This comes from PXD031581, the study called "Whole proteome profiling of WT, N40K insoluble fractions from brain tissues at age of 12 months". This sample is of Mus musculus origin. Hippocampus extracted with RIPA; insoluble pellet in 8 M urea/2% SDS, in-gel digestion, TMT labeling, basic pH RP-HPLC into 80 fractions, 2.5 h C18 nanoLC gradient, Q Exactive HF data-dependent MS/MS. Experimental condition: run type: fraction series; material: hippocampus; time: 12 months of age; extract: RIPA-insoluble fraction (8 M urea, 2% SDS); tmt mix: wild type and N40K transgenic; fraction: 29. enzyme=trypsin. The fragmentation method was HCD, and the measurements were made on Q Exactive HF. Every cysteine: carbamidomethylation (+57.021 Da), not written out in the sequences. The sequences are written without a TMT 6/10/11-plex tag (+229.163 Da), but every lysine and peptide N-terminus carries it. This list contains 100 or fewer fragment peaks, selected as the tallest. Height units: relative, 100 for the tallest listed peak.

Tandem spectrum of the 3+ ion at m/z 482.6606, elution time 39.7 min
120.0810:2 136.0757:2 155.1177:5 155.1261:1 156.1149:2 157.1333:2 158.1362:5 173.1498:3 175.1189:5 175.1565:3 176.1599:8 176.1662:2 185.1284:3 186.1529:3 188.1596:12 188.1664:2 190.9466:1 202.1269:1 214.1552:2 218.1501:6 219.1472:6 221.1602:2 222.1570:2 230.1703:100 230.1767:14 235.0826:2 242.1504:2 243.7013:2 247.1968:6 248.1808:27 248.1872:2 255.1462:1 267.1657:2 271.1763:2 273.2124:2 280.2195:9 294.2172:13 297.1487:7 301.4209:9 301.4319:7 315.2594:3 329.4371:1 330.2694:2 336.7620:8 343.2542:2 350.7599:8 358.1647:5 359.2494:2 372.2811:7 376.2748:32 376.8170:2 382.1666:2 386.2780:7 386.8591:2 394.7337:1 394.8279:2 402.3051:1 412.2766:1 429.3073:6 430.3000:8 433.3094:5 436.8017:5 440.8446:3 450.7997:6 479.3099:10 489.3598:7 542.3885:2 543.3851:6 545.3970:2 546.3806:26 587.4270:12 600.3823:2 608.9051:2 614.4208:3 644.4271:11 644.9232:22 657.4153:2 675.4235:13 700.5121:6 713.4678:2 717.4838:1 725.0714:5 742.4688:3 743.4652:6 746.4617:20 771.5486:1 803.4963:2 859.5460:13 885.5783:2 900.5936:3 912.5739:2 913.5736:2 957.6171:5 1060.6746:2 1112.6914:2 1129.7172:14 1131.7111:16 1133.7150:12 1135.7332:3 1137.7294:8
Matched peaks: {"tag ion": 230.1703, "y1": 376.2748, "y3": 546.3806, "y5": 746.4617, "y4": 675.4235, "b1(2+)": 294.2172, "y6": 859.5460, "b1": 587.4270, "b2(2+)": 350.7599, "b3(2+)": 386.2780, "b2": 700.5121, "b4(2+)": 450.7997, "b4": 900.5936, "y4-H2O": 657.4153, "y1-NH3": 359.2494, "b3": 771.5486}
Suggested sequence: KLAEAVK (favoured) or KIAEAVK (outside chance)
I/L variants: identical fragment masses.
Measured neutral mass: 1444.960 Da